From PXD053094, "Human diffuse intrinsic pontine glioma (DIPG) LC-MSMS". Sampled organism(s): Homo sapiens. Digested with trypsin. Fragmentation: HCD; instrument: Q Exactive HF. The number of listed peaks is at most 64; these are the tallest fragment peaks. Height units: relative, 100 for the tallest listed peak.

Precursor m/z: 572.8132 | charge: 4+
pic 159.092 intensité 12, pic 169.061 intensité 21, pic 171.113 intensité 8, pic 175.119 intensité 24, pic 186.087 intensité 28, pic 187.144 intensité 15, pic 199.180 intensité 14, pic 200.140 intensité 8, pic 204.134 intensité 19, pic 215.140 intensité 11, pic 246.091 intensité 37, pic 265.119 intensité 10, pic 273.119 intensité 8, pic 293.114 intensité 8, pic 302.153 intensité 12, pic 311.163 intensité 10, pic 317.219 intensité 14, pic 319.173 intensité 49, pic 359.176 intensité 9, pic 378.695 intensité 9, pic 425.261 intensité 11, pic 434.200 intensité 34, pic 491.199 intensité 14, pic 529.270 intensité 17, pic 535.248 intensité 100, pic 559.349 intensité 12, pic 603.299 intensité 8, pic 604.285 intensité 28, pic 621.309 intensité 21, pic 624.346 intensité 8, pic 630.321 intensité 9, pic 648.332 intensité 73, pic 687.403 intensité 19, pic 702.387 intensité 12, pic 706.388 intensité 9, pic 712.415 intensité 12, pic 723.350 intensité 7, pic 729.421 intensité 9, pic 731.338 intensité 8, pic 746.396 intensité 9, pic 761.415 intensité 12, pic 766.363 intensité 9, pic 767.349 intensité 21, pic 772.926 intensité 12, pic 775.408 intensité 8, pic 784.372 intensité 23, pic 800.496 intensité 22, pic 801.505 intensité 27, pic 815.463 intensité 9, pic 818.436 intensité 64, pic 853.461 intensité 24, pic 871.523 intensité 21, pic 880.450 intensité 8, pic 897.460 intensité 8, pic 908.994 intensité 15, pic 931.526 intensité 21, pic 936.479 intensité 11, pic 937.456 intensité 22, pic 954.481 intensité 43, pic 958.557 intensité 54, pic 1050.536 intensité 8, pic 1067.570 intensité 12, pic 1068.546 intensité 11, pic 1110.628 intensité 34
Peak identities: 175.119: y1 | 425.261: y3 | 712.415: y6 | 1110.628: y10 | 624.346: y11 2+ | 729.421: y13 2+ | 772.926: y14 2+ | 908.994: y17 2+ | 246.091: b2 | 359.176: b3
Peptide: MNILGSQSPLHPSTLSTVIHR
Reliability: 99%
Could also be: none found
Elemental formula: C99H166N30O30S; Monoisotopic mass: 2287.2107 Da; Source protein: Growth factor receptor-bound protein 10 (GRB10, Q13322); Species: Homo sapiens; Measured neutral mass: 2287.224 Da; Order taken from the database: M1-N2, G5-Q7, P9-L10, P12-L15, S16-V18, I19-H20